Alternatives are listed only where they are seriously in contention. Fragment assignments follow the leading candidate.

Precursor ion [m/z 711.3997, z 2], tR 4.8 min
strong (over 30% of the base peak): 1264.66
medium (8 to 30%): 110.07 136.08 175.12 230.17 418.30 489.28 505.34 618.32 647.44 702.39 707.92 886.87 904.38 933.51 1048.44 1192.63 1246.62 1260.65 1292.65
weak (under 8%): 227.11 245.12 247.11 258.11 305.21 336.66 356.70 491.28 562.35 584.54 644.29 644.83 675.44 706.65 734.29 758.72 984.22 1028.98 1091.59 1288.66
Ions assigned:
mz,ion
175.12,y1
245.12,y2-NH3
305.21,cleaved tag
418.30,b1
489.28,y4
562.35,b3
618.32,y5
647.44,a4
675.44,b4
702.39,prec-H2O^2
933.51,b6
Peptide matches:
1) [+304.2071]-LSGIEEQVSR, probability 99%
Precursor error: +0.1 ppm
Intensity explained: 26%
Cleavages seen: 6 of 9
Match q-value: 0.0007
Organism: Homo sapiens
Peptide ends: one end was not made by the enzyme
Residues whose order the peaks leave open: S2-G3, Q7-S9

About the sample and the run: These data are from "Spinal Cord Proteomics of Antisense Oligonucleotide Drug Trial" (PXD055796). Sample organism: Homo sapiens. Recorded for this sample: run type: fraction series; material: spinal cord tissue; extract: high-pH reversed-phase peptide fraction; fraction: 62. Protease used: trypsin. MS/MS on Orbitrap Astral, fragmentation by HCD.